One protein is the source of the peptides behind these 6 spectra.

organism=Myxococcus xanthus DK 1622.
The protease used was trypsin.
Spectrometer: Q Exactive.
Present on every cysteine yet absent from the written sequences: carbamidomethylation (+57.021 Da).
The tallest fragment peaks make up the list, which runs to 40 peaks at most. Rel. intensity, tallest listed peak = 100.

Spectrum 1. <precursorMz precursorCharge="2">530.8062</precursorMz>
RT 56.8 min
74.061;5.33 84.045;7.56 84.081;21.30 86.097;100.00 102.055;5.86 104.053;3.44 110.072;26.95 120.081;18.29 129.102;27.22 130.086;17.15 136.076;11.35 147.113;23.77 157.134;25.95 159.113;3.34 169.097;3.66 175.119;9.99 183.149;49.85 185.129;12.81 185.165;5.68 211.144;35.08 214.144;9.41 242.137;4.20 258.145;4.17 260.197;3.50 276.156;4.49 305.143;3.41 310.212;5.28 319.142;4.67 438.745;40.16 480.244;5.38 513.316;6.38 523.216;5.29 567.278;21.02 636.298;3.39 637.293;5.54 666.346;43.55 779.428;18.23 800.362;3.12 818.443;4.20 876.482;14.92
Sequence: LAPLVSGFEK [0.99]
What each peak is: E-H2O immonium 84.045, K-NH3 immonium 84.081, L/I immonium 86.097, E immonium 102.055, F immonium 120.081, y1-H2O 129.102, y1-NH3 130.086, y1 147.113, a2 157.134, internal AP 169.097, internal PL-CO 183.149, b2 185.129, internal PL 211.144, y2-H2O 258.145, y2 276.156, internal PLV 310.212, y8 2+ 438.745, y4 480.244, y5 567.278, y6 666.346, y7 779.428, y8 876.482

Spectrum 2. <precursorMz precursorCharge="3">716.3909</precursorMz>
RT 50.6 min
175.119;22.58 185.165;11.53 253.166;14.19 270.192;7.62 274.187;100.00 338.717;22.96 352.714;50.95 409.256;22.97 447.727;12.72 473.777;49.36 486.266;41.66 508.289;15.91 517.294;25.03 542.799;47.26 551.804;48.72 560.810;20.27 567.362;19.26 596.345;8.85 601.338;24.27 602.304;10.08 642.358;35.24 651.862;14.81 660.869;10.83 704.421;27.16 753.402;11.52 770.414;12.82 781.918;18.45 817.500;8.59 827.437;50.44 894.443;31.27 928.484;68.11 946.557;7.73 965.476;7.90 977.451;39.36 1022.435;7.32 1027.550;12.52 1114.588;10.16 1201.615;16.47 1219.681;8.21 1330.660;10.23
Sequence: LRPSLHLESSVTGQGVPDVR [0.99]
What each peak is: y1 175.119, b2-NH3 253.166, b2 270.192, y2 274.187, b6 2+ 352.714, b7 2+ 409.256, b8 2+ 473.777, y4 486.266, b9-H2O 2+ 508.289, b9 2+ 517.294, b10-H2O 2+ 551.804, b10 2+ 560.810, b5 567.362, b11-H2O 2+ 601.338, y6 642.358, b12-H2O 2+ 651.862, b12 2+ 660.869, b6 704.421, b14 2+ 753.402, y7 770.414, b15 2+ 781.918, b7 817.500, y8 827.437, y9 928.484, y10 1027.550, y11 1114.588, y12 1201.615, b11 1219.681, y13 1330.660

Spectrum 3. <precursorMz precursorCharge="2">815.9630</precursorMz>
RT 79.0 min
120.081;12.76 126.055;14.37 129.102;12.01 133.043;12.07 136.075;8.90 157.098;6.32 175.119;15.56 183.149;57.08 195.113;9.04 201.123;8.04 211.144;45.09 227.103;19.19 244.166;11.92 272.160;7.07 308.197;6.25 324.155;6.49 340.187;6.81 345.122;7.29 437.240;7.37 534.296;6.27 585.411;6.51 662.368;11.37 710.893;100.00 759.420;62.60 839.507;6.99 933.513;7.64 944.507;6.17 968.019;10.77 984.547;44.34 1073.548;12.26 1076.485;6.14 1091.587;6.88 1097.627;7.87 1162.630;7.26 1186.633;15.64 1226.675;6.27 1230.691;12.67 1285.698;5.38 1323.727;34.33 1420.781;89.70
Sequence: LPPPELPAELNATLR [0.99]
What each peak is: y1 175.119, a2 183.149, internal PP 195.113, b2 211.144, internal PE 227.103, b3 308.197, internal PPE 324.155, internal PEL 340.187, internal PPEL 437.240, b5 534.296, y12 2+ 662.368, y13 2+ 710.893, y14 2+ 759.420, b9 944.507, y9 984.547, y10 1097.627, y11 1226.675, y12 1323.727, y13 1420.781

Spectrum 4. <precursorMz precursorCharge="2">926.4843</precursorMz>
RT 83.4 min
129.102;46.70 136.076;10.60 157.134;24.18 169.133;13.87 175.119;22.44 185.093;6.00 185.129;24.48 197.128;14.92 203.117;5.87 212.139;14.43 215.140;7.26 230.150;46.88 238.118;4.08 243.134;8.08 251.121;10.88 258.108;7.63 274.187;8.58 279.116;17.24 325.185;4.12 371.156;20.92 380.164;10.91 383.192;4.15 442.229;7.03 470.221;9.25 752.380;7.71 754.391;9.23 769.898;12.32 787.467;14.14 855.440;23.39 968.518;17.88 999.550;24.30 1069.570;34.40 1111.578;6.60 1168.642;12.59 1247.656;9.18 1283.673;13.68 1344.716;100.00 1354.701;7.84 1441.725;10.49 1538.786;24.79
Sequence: ALEPSADVTLTTYAIMR [0.99]
What each peak is: Y immonium 136.076, a2 157.134, y1 175.119, b2 185.129, internal PSAD 371.156, internal PSADV 470.221, y6 754.391, y14 2+ 769.898, y7 855.440, y8 968.518, y9 1069.570, y10 1168.642, y11 1283.673, y12 1354.701, y13 1441.725, y14 1538.786

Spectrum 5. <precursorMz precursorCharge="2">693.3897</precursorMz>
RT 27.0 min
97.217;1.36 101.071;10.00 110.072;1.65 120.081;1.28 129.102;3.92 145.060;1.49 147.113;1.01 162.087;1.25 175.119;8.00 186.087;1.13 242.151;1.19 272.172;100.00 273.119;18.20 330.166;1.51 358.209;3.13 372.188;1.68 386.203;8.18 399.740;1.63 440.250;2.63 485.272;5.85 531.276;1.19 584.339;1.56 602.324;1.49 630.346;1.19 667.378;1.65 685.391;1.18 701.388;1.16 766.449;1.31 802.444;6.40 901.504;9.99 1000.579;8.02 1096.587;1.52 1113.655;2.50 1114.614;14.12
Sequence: SGQIVVTVSKDPR [0.99]
What each peak is: Q immonium 101.071, b2 145.060, y1 175.119, internal GQ 186.087, internal QI 242.151, y2 272.172, b3 273.119, a4 358.209, b4 386.203, b5 485.272, b6 584.339, y5 602.324, b7-H2O 667.378, b7 685.391, y6 701.388, b8-H2O 766.449, y7 802.444, y8 901.504, y9 1000.579, y10 1113.655, b11 1114.614

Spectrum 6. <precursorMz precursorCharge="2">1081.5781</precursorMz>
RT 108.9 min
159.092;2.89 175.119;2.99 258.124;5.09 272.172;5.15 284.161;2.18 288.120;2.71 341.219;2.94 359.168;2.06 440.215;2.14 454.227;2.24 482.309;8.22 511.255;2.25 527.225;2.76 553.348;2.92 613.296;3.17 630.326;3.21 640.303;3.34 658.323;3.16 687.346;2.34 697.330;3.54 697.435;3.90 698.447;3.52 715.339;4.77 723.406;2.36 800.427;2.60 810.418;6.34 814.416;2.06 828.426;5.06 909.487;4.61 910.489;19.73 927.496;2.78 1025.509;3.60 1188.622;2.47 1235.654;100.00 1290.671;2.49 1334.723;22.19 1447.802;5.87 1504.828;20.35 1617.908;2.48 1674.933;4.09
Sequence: AWTEGLGLVPLDGGGWAPLPR [0.99]
What each peak is: W immonium 159.092, y1 175.119, b2 258.124, y2 272.172, internal TEG 288.120, internal GLGL 341.219, b3 359.168, internal PLDGG 440.215, y4 482.309, b5-H2O 527.225, y5 553.348, a6 630.326, b6-H2O 640.303, b6 658.323, a7 687.346, b7-H2O 697.330, b7 715.339, a8 800.427, b8-H2O 810.418, b8 828.426, b9-H2O 909.487, y9 910.489, b9 927.496, y10 1025.509, y12 1235.654, y13 1334.723, y14 1447.802, y15 1504.828, y16 1617.908, y17 1674.933

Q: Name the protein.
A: SNF2/helicase domain protein (MXAN_2859, Q1D8F3).

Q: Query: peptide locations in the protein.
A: SGQIVVTVSKDPR (234-246), LRPSLHLESSVTGQGVPDVR (425-444), AWTEGLGLVPLDGGGWAPLPR (469-489), LAPLVSGFEK (538-547), LPPPELPAELNATLR (548-562), ALEPSADVTLTTYAIMR (638-654).

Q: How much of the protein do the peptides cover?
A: The coverage comes to 96 of 1002 residues, or 10%.